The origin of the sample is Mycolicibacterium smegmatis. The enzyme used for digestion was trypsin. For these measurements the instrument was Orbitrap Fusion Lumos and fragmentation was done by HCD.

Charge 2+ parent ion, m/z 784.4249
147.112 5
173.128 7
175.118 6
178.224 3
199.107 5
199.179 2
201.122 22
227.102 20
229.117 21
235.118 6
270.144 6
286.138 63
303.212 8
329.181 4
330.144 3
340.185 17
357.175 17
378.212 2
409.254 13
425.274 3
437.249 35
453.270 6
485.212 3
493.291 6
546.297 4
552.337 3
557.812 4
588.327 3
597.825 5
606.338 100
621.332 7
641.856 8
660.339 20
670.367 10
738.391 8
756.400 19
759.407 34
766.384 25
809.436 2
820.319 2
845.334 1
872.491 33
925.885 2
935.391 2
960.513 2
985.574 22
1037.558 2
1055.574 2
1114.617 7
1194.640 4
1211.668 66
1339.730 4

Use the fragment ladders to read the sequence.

In neutral form, the 2+ precursor at m/z 784.4249 has a mass of 1566.835 Da.

y series from the C-terminal end, starting value H2O + H+ (19.018):
y1 175.118: +156.100 = R
y2 303.212: +128.094 = K
y4 546.297: +243.085 = maybe D + Q, or E + N, or G + W; order not shown
y5 660.339: +114.042 = N
y6 759.407: +99.068 = V
y7 872.491: +113.084 = L/I
y8 985.574: +113.083 = L/I
y9 1114.617: +129.043 = E
y10 1211.668: +97.051 = P
y 1339.730: +128.062 = maybe Q, or A + G; order not shown
Final y -> MH+: 228.11 = maybe D + L/I, or E + V, or M + P; order not shown

The b ions, taken from the N-terminus, build up from a proton (1.007):
b2 229.117: +228.110 = maybe D + L/I, or E + V, or M + P; order not shown
b3 286.138: +57.021 = G
b4 357.175: +71.037 = A
b 809.436: +452.261 = an unassigned stretch

Result: <gap 228.110>GAPELLVN<gap 243.085>KR, incomplete where a mass is shown. L is written for L/I.

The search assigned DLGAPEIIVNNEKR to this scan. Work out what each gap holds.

- DL: calculated 228.111, observed 228.110
- NE: calculated 243.086, observed 243.085
Its calculated mass is 1566.837 Da, and the precursor gives 1566.835.

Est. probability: 0.99
Annotated peaks: 175.118 y1, 303.212 y2, 546.297 y4, 660.339 y5, 759.407 y6, 872.491 y7, 985.574 y8, 493.291 y8²⁺, 1114.617 y9, 557.812 y9²⁺, 1211.668 y10, 606.338 y10²⁺, 641.856 y11²⁺, 1339.730 y12, 670.367 y12²⁺, 229.117 b2, 286.138 b3, 357.175 b4, 809.436 b8, 1194.640 y10-NH3, 597.825 y10-NH3²⁺, 201.122 a2, 329.181 a4, 199.107 PE-CO internal, 227.102 PE internal, 340.185 PEI internal, 453.270 PEII internal, 552.337 PEIIV internal